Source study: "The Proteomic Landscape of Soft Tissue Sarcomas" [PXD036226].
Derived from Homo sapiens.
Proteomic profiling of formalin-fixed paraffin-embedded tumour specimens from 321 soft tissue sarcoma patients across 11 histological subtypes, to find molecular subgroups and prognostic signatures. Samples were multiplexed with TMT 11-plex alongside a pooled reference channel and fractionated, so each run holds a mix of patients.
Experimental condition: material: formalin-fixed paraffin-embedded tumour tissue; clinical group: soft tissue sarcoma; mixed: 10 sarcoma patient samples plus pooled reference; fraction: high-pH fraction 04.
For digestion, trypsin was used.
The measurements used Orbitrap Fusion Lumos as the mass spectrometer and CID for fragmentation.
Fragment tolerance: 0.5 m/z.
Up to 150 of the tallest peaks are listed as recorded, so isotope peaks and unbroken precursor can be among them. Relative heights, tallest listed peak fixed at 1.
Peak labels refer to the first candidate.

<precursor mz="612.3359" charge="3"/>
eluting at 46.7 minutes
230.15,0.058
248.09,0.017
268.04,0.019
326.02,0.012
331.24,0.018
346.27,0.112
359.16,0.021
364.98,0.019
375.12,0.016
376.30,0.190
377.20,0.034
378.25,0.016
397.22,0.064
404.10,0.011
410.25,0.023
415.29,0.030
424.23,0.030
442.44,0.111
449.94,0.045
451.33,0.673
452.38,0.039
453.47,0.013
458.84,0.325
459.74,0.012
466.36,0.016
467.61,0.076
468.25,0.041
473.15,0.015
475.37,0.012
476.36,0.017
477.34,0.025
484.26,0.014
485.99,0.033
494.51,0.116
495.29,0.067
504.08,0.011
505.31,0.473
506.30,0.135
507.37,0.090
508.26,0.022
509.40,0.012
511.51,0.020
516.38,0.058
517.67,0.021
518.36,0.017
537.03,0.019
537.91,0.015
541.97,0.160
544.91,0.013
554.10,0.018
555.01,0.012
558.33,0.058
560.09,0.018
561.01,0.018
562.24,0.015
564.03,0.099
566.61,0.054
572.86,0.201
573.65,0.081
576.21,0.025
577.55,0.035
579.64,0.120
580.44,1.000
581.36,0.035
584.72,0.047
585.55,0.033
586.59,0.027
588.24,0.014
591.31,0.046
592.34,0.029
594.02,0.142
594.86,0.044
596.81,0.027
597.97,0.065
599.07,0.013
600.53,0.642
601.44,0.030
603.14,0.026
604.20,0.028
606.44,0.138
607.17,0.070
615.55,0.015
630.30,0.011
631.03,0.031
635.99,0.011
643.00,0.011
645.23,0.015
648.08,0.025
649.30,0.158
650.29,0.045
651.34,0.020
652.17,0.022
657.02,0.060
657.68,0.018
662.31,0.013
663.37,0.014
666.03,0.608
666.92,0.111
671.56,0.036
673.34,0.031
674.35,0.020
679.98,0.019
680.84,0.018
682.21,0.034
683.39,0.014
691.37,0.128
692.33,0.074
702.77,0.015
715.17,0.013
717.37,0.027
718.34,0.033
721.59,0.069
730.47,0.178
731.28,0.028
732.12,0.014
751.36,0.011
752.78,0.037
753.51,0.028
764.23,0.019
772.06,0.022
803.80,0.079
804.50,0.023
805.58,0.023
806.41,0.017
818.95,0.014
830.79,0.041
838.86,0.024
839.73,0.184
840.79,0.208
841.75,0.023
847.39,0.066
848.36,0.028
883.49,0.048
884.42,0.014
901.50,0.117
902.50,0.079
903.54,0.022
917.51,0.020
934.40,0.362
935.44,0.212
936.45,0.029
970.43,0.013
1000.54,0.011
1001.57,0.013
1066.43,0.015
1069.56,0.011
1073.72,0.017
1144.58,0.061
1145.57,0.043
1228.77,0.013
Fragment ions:
| m/z | ion |
|---|---|
| 376.30 | y1 |
| 691.37 | y4 |
| 346.27 | y4++ |
| 804.50 | y5 |
| 901.50 | y6 |
| 451.33 | y6++ |
| 594.02 | y9++ |
| 649.30 | b5 |
| 847.39 | b7 |
| 424.23 | b7++ |
| 934.40 | b8 |
| 1144.58 | b10 |
| 572.86 | b10++ |
| 730.47 | b13++ |
| 558.33 | y3-H2O |
| 673.34 | y4-H2O |
| 883.49 | y6-H2O |
| 458.84 | b8-H2O++ |
| 564.03 | b10-H2O++ |
| 477.34 | a3 |
| 505.31 | y2 or b3 |
| 666.03 | y11++ or b12++ |
| 606.44 | precursor-H2O+++ |
| 377.20 | y1 iso1 |
| 650.29 | b5 iso1 |
| 692.33 | y4 iso1 |
| 848.36 | b7 iso1 |
| 884.42 | y6-H2O iso1 |
| 902.50 | y6 iso1 |
| 935.44 | b8 iso1 |
| 1145.57 | b10 iso1 |
Hits:
- [TMT6plex]-SSTGSPTSPLN[Deamidated]AEK[TMT6plex]	95%
Modifications: a TMT 6/10/11-plex tag on the N-terminus, deamidation on N11 and a TMT 6/10/11-plex tag on K14; Chemical formula: C72[13C]8H133N17[15N]2O29; Theoretical neutral mass: 1833.9726 Da; Mass error: +7.2 ppm; Explained intensity: 45%; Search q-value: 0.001; Protein: Myosin light chain kinase, smooth muscle (MYLK, Q15746); Position in protein: 1772-1785; Protein's organism: Homo sapiens; Residues whose order the peaks leave open: S1-S5, P6-T7, N11-E13